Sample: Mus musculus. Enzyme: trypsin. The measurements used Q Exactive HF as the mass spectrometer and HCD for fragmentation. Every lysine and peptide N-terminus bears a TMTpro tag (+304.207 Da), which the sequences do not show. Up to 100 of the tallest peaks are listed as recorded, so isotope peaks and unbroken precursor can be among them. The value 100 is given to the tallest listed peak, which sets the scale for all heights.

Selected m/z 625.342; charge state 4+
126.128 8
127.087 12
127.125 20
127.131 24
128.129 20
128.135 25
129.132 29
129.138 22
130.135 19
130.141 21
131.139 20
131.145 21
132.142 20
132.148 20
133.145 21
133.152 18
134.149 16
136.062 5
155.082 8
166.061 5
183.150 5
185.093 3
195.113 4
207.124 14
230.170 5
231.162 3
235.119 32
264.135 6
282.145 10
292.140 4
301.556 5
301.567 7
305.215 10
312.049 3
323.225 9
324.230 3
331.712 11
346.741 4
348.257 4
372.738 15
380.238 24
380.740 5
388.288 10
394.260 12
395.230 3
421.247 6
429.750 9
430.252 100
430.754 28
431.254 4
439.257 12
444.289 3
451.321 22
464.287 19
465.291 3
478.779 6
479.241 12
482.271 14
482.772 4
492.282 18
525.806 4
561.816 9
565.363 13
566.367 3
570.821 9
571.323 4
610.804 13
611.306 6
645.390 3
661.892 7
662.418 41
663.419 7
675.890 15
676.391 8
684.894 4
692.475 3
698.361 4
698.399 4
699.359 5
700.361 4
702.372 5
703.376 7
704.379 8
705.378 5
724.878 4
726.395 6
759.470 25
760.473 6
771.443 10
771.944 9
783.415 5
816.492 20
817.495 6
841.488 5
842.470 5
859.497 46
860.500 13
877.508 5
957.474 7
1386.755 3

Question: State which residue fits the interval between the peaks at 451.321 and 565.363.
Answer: The match is asparagine (N): gap 114.042, residue mass 114.043.

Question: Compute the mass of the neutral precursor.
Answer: 2497.339 Da, which is the difference m/z − 1.00728 multiplied by 4.

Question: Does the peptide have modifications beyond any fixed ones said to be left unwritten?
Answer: Yes. The peptide carries the following: phosphorylation on S4.

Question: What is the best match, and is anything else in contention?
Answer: RTLS[+79.9663]DPPSPLPHGPPNK 0.99

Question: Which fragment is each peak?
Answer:
b5-H3PO4^2+	430.252
b5-H3PO4	859.497
y3	662.418
internal-PH	235.119
reporter	129.132
b5-H3PO4^2+ isotope	430.754
y4	759.470
reporter	128.135
reporter	127.131
y4^2+	380.238
reporter	129.138
y1	451.321
reporter	130.141
reporter	131.145
reporter	133.145
reporter	128.129
reporter	132.142
reporter	132.148
reporter	127.125
reporter	131.139
y5	816.492
reporter	130.135
internal-PPSPL	492.282
reporter	133.152
reporter	134.149
b10-H3PO4^2+	675.890
b4-H3PO4^2+	372.738
internal-PH-CO	207.124
y2	565.363
b8-H2O^2+	610.804
b5-H3PO4 isotope	860.500
internal-GP-CO	127.087
b5^2+	479.241
y3^2+	331.712
whole tag	305.215
y12^2+	771.443
internal-PPS	282.145
b8-H3PO4^2+	570.821
y12^2+ isotope	771.944
reporter	126.128
b10-H3PO4^2+ isotope	676.391
internal-GP	155.082
y3 isotope	663.419
b5	957.474
b6-H3PO4^2+	478.779
b8-H2O^2+ isotope	611.306
internal-PPS-H2O	264.135
y5 isotope	817.495
y4 isotope	760.473
y4^2+ isotope	380.740
b5-H3PO4^2+ 2nd isotope	431.254
y7^2+	525.806
internal-PP	195.113
internal-PHG	292.140
b8-H3PO4^2+ isotope	571.323
b10^2+	724.878
internal-PSPL	395.230
b1^2+	231.162
internal-PS	185.093
y2 isotope	566.367
y3-NH3	645.390

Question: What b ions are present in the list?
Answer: b1, b5 and b10.